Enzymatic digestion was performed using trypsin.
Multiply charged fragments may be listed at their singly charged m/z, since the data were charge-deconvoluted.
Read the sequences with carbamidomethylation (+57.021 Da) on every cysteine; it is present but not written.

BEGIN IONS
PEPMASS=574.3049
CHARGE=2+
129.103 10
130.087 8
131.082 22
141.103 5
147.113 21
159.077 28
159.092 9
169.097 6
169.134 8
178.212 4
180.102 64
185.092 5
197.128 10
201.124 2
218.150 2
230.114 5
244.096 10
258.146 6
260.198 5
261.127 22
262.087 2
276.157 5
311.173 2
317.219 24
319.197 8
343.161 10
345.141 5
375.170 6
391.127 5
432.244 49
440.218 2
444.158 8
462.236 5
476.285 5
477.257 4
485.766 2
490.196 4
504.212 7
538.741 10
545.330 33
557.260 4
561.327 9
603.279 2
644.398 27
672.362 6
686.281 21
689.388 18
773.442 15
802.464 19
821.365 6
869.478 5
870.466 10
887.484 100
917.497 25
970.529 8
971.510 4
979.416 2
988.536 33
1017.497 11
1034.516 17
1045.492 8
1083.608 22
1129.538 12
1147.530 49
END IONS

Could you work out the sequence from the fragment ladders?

The precursor's neutral mass is 1146.595 Da, given m/z 574.3049 and charge 2+.

With water plus a proton (19.018) as the starting point, the y ladder from the C-terminus reads:
y1 147.113: +128.095 = K
y2 260.198: +113.085 = L/I
y3 317.219: +57.021 = G
y4 432.244: +115.025 = a gap consistent with D
y5 545.330: +113.086 = L/I
y6 644.398: +99.068 = V
y7 773.442: +129.044 = E
y8 887.484: +114.042 = N
y9 1034.516: +147.032 = M(+15.99)
MH+ exceeds the last y ion by 113.09, corresponding to L/I

b ions in order from the N-terminus, measured from a proton (1.007):
b2 261.127: +260.120 = a gap (could be L/I + M(+15.99), or P + Y, in either order)
b3 375.170: +114.043 = N
b4 504.212: +129.042 = E
b5 603.279: +99.067 = V

Sequence with mass gaps: LM(+15.99)NEVL[115.025]GLK. Mass does not tell L from I, so L stands for either.

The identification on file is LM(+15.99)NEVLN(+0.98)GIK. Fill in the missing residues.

115.025 = N(+0.98) (calculated 115.027)
Its calculated mass is 1146.595 Da, and the precursor gives 1146.595.

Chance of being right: 0.99
Annotated peaks:
| m/z | ion |
|---|---|
| 887.48 | y8 |
| 432.24 | y4 |
| 545.33 | y5 |
| 644.40 | y6 |
| 317.22 | y3 |
| 261.13 | b2 |
| 147.11 | y1 |
| 1034.52 | y9 |
| 773.44 | y7 |
| 1017.50 | y9-NH3 |
| 343.16 | internal-NEV |
| 129.10 | y1-H2O |
| 197.13 | b2-CH4SO |
| 870.47 | y8-NH3 |
| 130.09 | y1-NH3 |
| 504.21 | b4 |
| 375.17 | b3 |
| 260.20 | y2 |
| 869.48 | y8-H2O |
| 391.13 | internal-M(+15.99)NE |
| 490.20 | internal-M(+15.99)NEV |
| 262.09 | internal-M(+15.99)N |
| 311.17 | b3-CH4SO |
| 603.28 | b5 |